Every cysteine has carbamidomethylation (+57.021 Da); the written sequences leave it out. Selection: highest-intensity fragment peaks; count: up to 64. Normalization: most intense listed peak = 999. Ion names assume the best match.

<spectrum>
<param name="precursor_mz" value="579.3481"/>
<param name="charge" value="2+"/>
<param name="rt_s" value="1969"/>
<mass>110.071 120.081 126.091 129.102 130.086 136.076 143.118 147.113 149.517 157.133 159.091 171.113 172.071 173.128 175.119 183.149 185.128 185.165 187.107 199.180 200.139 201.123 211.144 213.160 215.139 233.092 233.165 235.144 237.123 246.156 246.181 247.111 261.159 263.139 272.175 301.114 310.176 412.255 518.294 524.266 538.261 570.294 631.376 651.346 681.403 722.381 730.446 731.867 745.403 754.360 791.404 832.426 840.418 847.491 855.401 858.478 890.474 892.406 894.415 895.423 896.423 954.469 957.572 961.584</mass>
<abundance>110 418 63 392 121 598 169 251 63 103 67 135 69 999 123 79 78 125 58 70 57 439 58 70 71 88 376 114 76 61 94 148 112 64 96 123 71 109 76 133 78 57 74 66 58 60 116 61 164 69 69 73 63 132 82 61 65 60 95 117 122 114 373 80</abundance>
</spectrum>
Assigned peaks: y1 +K (147.113), y2 +V (246.181), y5 +ASN (518.294), y6 +L (631.376), y7 +V (730.446), y10 +GGI (957.572), b2 +TV (201.123), y1-H2O (129.102), y1-NH3 (130.086), a2 (173.128)
Candidate sequences:
1. TVGGIVLASNVK, near certain
Bond coverage: 6 of 11; Observed mass: 1156.682 Da; Order taken from the database: T1-V2, G3-I5, A8-N10

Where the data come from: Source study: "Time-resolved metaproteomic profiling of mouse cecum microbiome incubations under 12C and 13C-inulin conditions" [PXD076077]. The proteins underwent trypsin digestion. Instrument used: Orbitrap Fusion. Fragmentation used: HCD.